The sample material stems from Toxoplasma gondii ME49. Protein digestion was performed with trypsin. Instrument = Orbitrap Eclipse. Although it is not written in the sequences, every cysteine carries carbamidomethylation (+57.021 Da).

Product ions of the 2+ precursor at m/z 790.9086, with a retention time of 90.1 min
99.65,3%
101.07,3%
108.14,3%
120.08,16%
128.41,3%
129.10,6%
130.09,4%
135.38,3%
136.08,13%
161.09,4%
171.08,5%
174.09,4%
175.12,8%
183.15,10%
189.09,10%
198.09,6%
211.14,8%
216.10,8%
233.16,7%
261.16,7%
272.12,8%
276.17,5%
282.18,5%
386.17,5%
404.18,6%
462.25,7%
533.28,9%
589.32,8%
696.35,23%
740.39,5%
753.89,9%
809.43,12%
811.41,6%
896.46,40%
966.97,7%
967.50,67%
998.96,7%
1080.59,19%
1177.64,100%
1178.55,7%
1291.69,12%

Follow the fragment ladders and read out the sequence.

The neutral mass is 1579.803 Da for the 2+ precursor at m/z 790.9086.

y ladder from the C-terminus, baseline water + proton = 19.018:
y1 175.12: +156.10 = R
y2 276.17: +101.05 = T
y3 462.25: +186.08 = W
y4 533.28: +71.03 = A
y5 696.35: +163.07 = Y
y6 809.43: +113.08 = L/I
y7 896.46: +87.03 = S
y8 967.50: +71.04 = A
y9 1080.59: +113.09 = L/I
y10 1177.64: +97.05 = P
y11 1291.69: +114.05 = N
Difference between MH+ and the last y ion: 289.12 = an open gap

b-ion ladder, read starting at the N-terminus, from a single proton (1.007):
b2 189.09: +188.08 = tentatively S + T, order unknown
b4 404.18: +215.09 = tentatively N + T, or Q + S, order unknown

Given the precursor mass, the b ion at 189.09 and the y ion at 1291.69 break bonds that are 101.04 apart: T

From these steps alone: [188.08]TNPLASLYAWTR. I and L are not distinguished.

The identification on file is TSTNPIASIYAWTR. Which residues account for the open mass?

- TS: calculated 188.080, observed 188.08
Peptide mass: 1579.799 Da (calculated).

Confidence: confident, 99%
Assigned peaks:
| m/z | ion |
|---|---|
| 136.08 | Y immonium |
| 161.09 | a2+ |
| 171.08 | b2-H2O+ |
| 175.12 | y1+ |
| 183.15 | internal-PI-CO |
| 189.09 | b2+ |
| 198.09 | internal-TN-H2O |
| 211.14 | internal-PI |
| 216.10 | internal-TN |
| 272.12 | b3-H2O+ |
| 276.17 | y2+ |
| 282.18 | internal-PIA |
| 386.17 | b4-H2O+ |
| 404.18 | b4+ |
| 462.25 | y3+ |
| 533.28 | y4+ |
| 589.32 | y10++ |
| 696.35 | y5+ |
| 740.39 | y13++ |
| 809.43 | y6+ |
| 896.46 | y7+ |
| 967.50 | y8+ |
| 1080.59 | y9+ |
| 1177.64 | y10+ |
| 1291.69 | y11+ |